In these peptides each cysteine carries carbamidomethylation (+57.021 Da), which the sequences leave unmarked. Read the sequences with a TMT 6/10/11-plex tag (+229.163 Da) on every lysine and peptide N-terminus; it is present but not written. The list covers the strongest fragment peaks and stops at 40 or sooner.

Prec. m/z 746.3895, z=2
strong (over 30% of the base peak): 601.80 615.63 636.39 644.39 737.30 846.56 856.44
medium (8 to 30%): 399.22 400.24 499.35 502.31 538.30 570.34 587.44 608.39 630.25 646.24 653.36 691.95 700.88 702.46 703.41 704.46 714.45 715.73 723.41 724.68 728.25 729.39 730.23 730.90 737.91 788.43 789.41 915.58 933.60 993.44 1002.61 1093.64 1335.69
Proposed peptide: LGVHPLSCHGW
Reliability: 99%
Modified residues: only the fixed ones; Mass error: -0.7 ppm; Bonds covered: 6 of 10; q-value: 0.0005; Cleavage: one end was not made by the enzyme; Stretches of unproven order: L1-V3, P5-L6, H9-G10
Marked peaks: 636.39 is b4, 856.44 is y7, 644.39 is b10++, 737.30 is prec-H2O++, 846.56 is b6, 646.24 is y5, 499.35 is b3, 1093.64 is b8, 933.60 is b7, 993.44 is y8, 399.22 is y3, 608.39 is a4, 915.58 is b7-H2O

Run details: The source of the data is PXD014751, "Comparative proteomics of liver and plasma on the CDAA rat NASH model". The origin of the sample is Rattus norvegicus. Sample conditions: strain: Han Wistar (RjHan:WI); time: 12 weeks on diet; diet: CDAA and CSAA animals mixed in one TMT plex. Peptides were generated by digestion with trypsin. Fragmentation was carried out by CID, with Orbitrap Fusion Lumos as the instrument. Expect fragment mass errors of up to 0.5 m/z.